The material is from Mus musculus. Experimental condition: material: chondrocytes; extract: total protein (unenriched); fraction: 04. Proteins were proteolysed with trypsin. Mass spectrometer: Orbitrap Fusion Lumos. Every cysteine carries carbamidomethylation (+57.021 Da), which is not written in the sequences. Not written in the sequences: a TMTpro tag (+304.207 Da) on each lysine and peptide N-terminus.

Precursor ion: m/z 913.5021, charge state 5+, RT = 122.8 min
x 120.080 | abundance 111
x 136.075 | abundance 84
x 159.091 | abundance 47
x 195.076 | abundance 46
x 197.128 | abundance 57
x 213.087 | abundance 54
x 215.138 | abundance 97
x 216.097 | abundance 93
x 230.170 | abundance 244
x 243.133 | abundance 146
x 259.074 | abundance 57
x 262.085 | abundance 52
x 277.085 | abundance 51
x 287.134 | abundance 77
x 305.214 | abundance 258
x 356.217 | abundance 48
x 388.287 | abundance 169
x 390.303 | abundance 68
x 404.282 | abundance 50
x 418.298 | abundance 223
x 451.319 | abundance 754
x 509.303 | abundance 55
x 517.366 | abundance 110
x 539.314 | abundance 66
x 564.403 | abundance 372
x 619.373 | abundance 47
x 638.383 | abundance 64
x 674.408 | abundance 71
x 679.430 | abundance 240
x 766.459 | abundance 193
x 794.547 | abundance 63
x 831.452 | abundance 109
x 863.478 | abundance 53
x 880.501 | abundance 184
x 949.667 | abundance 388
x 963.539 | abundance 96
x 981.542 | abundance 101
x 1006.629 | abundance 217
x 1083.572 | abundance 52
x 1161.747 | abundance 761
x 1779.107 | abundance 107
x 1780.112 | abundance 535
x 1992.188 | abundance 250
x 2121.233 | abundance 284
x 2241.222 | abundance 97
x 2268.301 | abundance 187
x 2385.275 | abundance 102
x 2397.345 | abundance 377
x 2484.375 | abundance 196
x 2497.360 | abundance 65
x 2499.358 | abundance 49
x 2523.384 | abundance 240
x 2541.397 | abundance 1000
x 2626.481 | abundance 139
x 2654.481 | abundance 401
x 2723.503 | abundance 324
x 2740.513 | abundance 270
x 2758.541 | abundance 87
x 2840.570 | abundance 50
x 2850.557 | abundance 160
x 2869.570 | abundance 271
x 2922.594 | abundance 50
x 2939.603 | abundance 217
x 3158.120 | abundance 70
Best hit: IVKPNGEKPDEFESGISQALLELEM[+15.9949]NSDLK, moderate, 80%; else IVKPNGEKP[+15.9949]DEFESGISQALLELEMNSDLK, very weak, 10%
The site of the modification is ambiguous.
Protein: Small ribosomal subunit protein eS7 (Rps7, P62082)
Protein's organism: Mus musculus
Assigned peaks for the first candidate:
* 451.319 = y1
* 949.667 = b3
* 564.403 = y2
* 2723.503 = b17-NH3
* 2740.513 = b17
* 305.214 = cleaved tag
* 2523.384 = b15-NH3
* 679.430 = y3
* 418.298 = b1
* 2939.603 = b19
* 766.459 = y4
* 880.501 = y5
* 2850.557 = b18-H2O
* 120.080 = imm(F)
* 517.366 = b2
* 963.539 = y6-CH4SO
* 287.134 = SQA internal
* 390.303 = a1
* 863.478 = y5-NH3
* 2922.594 = b19-NH3
* 356.217 = LLE internal
* 619.373 = GEK internal